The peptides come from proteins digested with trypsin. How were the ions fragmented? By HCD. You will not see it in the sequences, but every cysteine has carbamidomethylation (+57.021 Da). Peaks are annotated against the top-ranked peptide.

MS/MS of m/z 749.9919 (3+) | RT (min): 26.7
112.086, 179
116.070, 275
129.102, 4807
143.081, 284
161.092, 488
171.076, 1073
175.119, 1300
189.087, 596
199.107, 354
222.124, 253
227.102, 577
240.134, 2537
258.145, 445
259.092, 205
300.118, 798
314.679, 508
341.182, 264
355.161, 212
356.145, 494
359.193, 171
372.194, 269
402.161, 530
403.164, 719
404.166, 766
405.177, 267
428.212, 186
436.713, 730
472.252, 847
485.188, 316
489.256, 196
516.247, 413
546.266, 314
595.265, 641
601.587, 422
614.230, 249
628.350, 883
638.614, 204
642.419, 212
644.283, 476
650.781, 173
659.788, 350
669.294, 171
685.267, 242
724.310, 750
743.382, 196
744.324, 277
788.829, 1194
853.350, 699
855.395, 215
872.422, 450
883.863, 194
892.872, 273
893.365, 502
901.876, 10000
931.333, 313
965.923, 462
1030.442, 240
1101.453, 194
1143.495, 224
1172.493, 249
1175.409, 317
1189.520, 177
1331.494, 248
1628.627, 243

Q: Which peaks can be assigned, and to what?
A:
175.119	y1 +R
472.252	y4 +PAE
628.350	y5 +R
314.679	y5++
743.382	y6 +D
372.194	y6++
872.422	y7 +E
436.713	y7++
1189.520	y10 +AMD
595.265	y10++
659.788	y11++ +E
724.310	y12++ +E
788.829	y13++ +E
853.350	y14++ +E
901.876	y15++ +P
965.923	y16++ +K
644.283	y16+++
1030.442	y17++ +E
189.087	b2 +ST
855.395	y7-NH3
1101.453	y9-NH3
1172.493	y10-NH3
650.781	y11-H2O++
892.872	y15-H2O++
893.365	y15-NH3++
171.076	b2-H2O
300.118	b3-H2O
428.212	b4-H2O
161.092	a2
744.324	precursor-NH3+++
199.107	internal PE-CO
227.102	internal PE
240.134	internal EK-H2O
258.145	internal EK
259.092	internal EE
341.182	internal TEK-H2O
356.145	internal PEE
359.193	internal TEK
485.188	internal PEEE
614.230	internal PEEEE
685.267	internal PEEEEA
112.086	immonium R-NH3

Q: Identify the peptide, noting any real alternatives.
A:
  STEKPEEEEAMDEDRPAER, probability 99%